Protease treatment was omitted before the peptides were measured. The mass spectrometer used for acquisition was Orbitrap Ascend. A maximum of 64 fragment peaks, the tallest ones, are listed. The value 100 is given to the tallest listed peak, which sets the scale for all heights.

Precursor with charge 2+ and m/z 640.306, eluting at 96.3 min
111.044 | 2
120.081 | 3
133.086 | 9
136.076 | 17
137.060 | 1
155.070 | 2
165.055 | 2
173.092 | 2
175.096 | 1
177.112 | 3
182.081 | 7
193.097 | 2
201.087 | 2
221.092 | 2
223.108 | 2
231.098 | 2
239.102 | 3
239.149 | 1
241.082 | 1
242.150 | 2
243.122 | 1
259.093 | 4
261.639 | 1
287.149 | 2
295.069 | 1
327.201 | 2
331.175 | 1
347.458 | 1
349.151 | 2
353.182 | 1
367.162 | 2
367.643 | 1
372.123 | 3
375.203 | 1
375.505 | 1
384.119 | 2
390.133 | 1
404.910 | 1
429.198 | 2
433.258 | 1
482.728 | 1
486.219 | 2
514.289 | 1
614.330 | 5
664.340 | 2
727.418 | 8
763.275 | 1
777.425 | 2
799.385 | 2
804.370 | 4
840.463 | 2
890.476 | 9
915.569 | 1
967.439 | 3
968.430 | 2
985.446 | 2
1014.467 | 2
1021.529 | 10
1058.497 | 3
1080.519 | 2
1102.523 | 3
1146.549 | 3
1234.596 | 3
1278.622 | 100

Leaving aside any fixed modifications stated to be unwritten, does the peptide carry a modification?
No, none to report.

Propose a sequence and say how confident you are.
- EEMYIRYLY	0.99

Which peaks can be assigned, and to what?
* 136.076 = Imm-Y
* 890.476 = y6
* 727.418 = y5
* 182.081 = y1
* 614.330 = y4
* 804.370 = b6-H2O
* 259.093 = b2
* 967.439 = b7-H2O
* 372.123 = b3-H2O
* 1080.519 = b8-H2O
* 231.098 = a2
* 985.446 = b7
* 241.082 = b2-H2O
* 390.133 = b3
* 433.258 = int. YIR

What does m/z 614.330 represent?
The ion at m/z 614.330 is y4, corresponding to the last 4 residues (RYLY), charge 1+.